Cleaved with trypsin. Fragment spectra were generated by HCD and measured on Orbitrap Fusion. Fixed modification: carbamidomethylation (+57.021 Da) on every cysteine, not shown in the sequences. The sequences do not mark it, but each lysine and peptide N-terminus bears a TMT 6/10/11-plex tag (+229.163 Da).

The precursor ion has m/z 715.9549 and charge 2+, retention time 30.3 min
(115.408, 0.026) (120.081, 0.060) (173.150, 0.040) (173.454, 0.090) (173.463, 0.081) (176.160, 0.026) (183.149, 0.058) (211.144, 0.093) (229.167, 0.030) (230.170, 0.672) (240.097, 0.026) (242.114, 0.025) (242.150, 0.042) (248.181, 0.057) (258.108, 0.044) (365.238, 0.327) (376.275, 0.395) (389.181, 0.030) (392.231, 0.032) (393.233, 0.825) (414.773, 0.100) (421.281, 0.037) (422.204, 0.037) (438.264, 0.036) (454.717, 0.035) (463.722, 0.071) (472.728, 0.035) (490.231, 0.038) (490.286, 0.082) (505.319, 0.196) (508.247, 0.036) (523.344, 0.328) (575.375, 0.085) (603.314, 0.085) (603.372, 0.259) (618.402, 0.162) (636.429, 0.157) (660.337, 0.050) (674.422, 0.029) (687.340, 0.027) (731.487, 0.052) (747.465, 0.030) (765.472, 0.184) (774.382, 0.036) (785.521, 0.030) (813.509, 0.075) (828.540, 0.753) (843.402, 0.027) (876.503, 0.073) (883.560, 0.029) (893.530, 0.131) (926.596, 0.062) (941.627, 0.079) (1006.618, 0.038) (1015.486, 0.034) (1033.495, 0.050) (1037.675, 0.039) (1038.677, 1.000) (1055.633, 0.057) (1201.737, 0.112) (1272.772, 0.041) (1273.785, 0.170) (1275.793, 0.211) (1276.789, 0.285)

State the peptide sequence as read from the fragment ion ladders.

The uncharged mass of the precursor at m/z 715.9549 (2+) is 1429.895 Da.

From a start of water plus a proton (19.018), the y ions read from the C-terminal end:
y1 376.275: +357.257 = K(+229.16)
y2 505.319: +129.044 = E
y3 618.402: +113.083 = L/I
y4 731.487: +113.085 = L/I
y5 828.540: +97.053 = P
y6 941.627: +113.087 = L/I
y7 1038.677: +97.050 = P
Last y ion to MH+: 392.23 = Y with the terminal +229.16

From the N-terminus, the b series, with one proton (1.007) as its origin:
b1 393.233: +392.226 = Y with the terminal +229.16
b2 490.286: +97.053 = P
b3 603.372: +113.086 = L/I
b5 813.509: +210.137 = a gap that fits L/I + P (order open)
b6 926.596: +113.087 = L/I
b7 1055.633: +129.037 = E
From the last b ion to the whole peptide (MH+, less water): 357.26 = K(+229.16)

The matching peptide is YPLPLIEK; 1429.895 Da is its calculated mass. Note that the steps do not separate L from I.

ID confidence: 99%
Assignments:
m/z 376.275: y1
m/z 505.319: y2
m/z 618.402: y3
m/z 731.487: y4
m/z 828.540: y5
m/z 414.773: y5++
m/z 941.627: y6
m/z 1038.677: y7
m/z 393.233: b1
m/z 490.286: b2
m/z 603.372: b3
m/z 813.509: b5
m/z 926.596: b6
m/z 1055.633: b7
m/z 365.238: a1
m/z 575.375: a3
m/z 183.149: internal PL-CO
m/z 211.144: internal PL
m/z 421.281: internal PLPL
m/z 230.170: cleaved tag